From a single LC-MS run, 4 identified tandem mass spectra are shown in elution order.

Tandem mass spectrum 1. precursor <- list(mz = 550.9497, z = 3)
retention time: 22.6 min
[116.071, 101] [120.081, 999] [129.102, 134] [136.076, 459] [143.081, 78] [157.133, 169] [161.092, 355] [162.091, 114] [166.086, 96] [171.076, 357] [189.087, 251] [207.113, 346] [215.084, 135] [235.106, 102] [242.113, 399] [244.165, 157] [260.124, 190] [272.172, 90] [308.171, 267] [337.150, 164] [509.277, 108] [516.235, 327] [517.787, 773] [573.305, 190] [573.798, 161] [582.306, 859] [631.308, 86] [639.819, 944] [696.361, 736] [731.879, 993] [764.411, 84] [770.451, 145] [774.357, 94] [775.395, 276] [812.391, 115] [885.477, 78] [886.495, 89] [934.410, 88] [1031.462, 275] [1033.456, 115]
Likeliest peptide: TSALDEPVSHWRPR (confident)
Formula: C72H111N23O22
Residues the ladder does not order: P7-R12, P13-R14
Peak identities: y_2+ 272.172, y_8++ 517.787, y_9++ 582.306, y_10++ 639.819, y_11++ 696.361, y_12++ 731.879, y_13++ 775.395, b_2+ 189.087, b_3+ 260.124, y_8-NH3++ 509.277, y_9-H2O++ 573.305, y_9-NH3++ 573.798, y_10-NH3++ 631.308, b_2-H2O+ 171.076, b_3-H2O+ 242.113, a_2+ 161.092

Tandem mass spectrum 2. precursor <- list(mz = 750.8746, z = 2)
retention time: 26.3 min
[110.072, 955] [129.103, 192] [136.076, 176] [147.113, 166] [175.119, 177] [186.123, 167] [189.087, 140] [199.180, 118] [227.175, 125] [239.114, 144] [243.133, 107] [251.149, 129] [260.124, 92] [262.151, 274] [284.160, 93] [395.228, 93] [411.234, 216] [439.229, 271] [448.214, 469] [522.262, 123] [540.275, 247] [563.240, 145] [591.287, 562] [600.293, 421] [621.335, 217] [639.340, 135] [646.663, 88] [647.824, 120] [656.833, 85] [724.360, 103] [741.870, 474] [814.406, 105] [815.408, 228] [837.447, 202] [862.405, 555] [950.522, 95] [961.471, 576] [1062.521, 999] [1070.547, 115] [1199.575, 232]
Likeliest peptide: STLHTVLWDGESR (confident)
Formula: C65H101N19O22
Residues the ladder does not order: S1-T2, L7-W8, G10-E11
Peak identities: y_1+ 175.119, y_2+ 262.151, y_4+ 448.214, y_5+ 563.240, y_7+ 862.405, y_8+ 961.471, y_9+ 1062.521, y_10+ 1199.575, y_10++ 600.293, y_11++ 656.833, b_2+ 189.087, b_4+ 439.229, b_5+ 540.275, b_6+ 639.340, y_10-H2O++ 591.287, y_11-H2O++ 647.824, b_3-H2O+ 284.160, b_5-H2O+ 522.262, b_6-H2O+ 621.335, a_4+ 411.234, precursor-H2O++ 741.870, int. HT 239.114, int. LH 251.149, immonium H 110.072

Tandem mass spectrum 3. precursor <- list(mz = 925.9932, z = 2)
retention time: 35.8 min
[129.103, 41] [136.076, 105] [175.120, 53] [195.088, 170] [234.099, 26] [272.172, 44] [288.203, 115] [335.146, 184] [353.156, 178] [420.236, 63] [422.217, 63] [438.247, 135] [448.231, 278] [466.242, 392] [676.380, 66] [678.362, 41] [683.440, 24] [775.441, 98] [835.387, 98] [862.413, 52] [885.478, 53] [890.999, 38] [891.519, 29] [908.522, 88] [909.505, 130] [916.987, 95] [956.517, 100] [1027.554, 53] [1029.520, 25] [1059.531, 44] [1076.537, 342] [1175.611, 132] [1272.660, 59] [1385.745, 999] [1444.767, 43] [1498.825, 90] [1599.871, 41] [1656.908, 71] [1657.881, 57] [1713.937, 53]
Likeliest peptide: HGGTIPIVPTAEFQDRI (confident)
Formula: C83H131N23O25
Residues the ladder does not order: P6-I7, P9-E12, F13-D15, R16-I17
Peak identities: y_2+ 288.203, y_5+ 678.362, y_9+ 1076.537, y_10+ 1175.611, y_12+ 1385.745, y_13+ 1498.825, y_14+ 1599.871, y_15+ 1656.908, y_16+ 1713.937, b_2+ 195.088, b_4+ 353.156, b_5+ 466.242, b_7+ 676.380, b_8+ 775.441, y_9-NH3+ 1059.531, b_3-H2O+ 234.099, b_4-H2O+ 335.146, b_5-H2O+ 448.231, a_5+ 438.247, precursor-H2O++ 916.987

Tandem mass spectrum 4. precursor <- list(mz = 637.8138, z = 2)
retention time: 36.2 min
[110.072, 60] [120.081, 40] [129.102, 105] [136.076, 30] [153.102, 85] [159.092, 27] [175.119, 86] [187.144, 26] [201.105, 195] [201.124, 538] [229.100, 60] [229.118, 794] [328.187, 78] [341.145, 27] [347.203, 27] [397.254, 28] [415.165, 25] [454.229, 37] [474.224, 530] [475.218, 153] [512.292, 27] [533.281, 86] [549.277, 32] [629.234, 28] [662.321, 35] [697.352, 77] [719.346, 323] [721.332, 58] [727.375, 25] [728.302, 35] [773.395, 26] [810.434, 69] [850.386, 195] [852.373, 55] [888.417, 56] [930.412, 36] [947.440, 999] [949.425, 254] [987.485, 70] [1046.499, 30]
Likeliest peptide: DLVPMGEWTAR (confident)
Formula: C56H87N15O17S
Residues the ladder does not order: D1-L2, T9-A10
Peak identities: y_1+ 175.119, y_3+ 347.203, y_4+ 533.281, y_5+ 662.321, y_6+ 719.346, y_7+ 850.386, y_8+ 947.440, y_8++ 474.224, y_9+ 1046.499, b_2+ 229.118, b_3+ 328.187, y_8-NH3+ 930.412, a_2+ 201.124, int. PM-CO 201.105, int. PM 229.100, int. PMGE 415.165, immonium W 159.092

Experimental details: Taxonomy: Homo sapiens. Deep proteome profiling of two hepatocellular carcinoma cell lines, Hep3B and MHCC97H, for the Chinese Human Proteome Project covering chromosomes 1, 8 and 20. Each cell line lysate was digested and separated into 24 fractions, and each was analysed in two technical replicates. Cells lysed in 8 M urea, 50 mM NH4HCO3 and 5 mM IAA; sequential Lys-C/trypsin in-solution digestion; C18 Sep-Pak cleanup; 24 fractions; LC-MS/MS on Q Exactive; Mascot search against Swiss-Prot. Recorded for this sample: run type: fraction series; strain: Hep3B; material: cells; health: hepatocellular carcinoma; method: Q Exactive, data-dependent LC-MS/MS; fraction: fraction 6. Fragmentation type: HCD.